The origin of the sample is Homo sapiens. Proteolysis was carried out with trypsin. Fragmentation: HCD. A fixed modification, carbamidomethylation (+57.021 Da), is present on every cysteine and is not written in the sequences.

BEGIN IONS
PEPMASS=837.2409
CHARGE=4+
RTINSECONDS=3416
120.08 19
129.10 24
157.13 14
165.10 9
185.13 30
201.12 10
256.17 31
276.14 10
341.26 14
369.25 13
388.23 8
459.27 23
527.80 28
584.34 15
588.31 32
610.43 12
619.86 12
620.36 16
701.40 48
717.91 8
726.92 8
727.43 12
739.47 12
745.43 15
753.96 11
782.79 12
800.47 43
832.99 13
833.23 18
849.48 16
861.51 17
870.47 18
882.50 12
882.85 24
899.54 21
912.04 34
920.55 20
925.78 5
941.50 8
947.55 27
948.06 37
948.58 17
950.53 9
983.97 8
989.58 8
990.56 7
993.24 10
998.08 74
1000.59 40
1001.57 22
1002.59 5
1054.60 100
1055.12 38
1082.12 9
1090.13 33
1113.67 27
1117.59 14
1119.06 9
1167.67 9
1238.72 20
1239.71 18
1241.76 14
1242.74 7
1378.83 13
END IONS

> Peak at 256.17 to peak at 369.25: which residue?
A gap of 113.08 fits leucine or isoleucine (L/I), residue mass 113.08.

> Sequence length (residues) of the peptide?
It contains 31 residues.

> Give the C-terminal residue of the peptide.
It is arginine (R).

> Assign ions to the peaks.
y3 +VNR 388.23 | y4 +A 459.27 | y5 +E 588.31 | y6 +L 701.40 | y7 +V 800.47 | y8 +V 899.54 | y9 +T 1000.59 | y10 +L 1113.67 | y11 +K 1241.76 | y12 +H 1378.83 | y13++ +K 753.96 | y15++ +SQ 861.51 | y16++ +T 912.04 | y17++ +A 947.55 | y18++ +T 998.08 | y20++ +AL 1090.13 | y26+++ 950.53 | y27+++ +K 993.24 | b2 +LA 185.13 | b3 +A 256.17 | b4 +L 369.25 | b6 +KL 610.43 | b7 +E 739.47 | b10 +AED 1054.60 | b10++ 527.80 | b11 +I 1167.67 | b11++ 584.34 | b12 +A 1238.72 | b12++ 619.86 | b14++ +LT 726.92 | b22+++ 782.79 | b24+++ +TV 849.48 | b25+++ +V 882.50 | y18-NH3++ 989.58 | b14-H2O++ 717.91 | a2 157.13 | a4 341.26 | precursor-NH3++++ 832.99 | TV internal 201.12 | b12++ isotope 620.36 | b14++ isotope 727.43 | precursor-NH3++++ isotope 833.23 | y17++ isotope 948.06

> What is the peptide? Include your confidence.
LAALKLEAEDIALTATSQKHKLTVVLEAVNR
How sure: 99%